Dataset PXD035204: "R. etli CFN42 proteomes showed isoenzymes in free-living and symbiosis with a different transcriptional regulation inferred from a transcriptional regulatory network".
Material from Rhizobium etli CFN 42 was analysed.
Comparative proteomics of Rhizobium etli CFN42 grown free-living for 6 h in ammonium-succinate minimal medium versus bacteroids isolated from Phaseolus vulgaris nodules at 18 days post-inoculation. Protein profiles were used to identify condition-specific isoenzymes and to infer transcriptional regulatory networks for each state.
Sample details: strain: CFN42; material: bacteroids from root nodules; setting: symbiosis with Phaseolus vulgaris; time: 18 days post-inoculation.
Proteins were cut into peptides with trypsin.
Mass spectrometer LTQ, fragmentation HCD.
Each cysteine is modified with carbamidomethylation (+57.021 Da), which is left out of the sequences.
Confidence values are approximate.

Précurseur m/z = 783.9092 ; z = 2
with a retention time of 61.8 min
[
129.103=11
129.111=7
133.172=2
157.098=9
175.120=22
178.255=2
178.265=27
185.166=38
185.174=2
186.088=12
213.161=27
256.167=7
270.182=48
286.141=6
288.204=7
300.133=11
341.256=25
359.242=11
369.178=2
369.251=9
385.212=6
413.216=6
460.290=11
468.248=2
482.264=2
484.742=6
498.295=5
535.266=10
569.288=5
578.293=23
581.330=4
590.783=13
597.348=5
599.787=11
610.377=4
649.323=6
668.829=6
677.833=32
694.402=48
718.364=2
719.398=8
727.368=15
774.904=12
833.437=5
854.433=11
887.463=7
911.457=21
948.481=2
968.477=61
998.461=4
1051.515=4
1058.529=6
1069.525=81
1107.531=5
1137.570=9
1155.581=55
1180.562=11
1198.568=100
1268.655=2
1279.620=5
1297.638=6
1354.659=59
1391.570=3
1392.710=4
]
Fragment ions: 1198.568 (y11), 1069.525 (y10), 968.477 (y9), 1354.659 (y13), 270.182 (b3), 694.402 (y6), 185.166 (a2), 677.833 (y13(2+)), 213.161 (b2), 341.256 (a4), 175.120 (y1), 911.457 (y8), 727.368 (y14(2+)), 590.783 (y11-18(2+)), 774.904 (precursor-18(2+)), 359.242 (y3), 599.787 (y11(2+)), 129.103 (int(VG-28)), 460.290 (y4), 1180.562 (y11-18), 854.433 (y7), 535.266 (y10(2+)), 157.098 (int(VG)), 369.251 (b4), 288.204 (y2), 256.167 (int(VGV)), 668.829 (y13-18(2+)), 484.742 (y9(2+)), 286.141 (int(GVE)), 385.212 (int(VGVE)), 649.323 (y12(2+)), 1297.638 (y12), 1279.620 (b13), 1107.531 (b11), 498.295 (b5), 597.348 (y5), 581.330 (b6-18), 1051.515 (y10-18), 1392.710 (b14), 718.364 (y14-18(2+))
Candidate: IVGVETGGCPHTAIR
Probability correct: 99%
Formula: C66H111N21O21S | Precursor mass error: +3.5 ppm | Explained intensity: 79% | Bonds covered: 14 of 14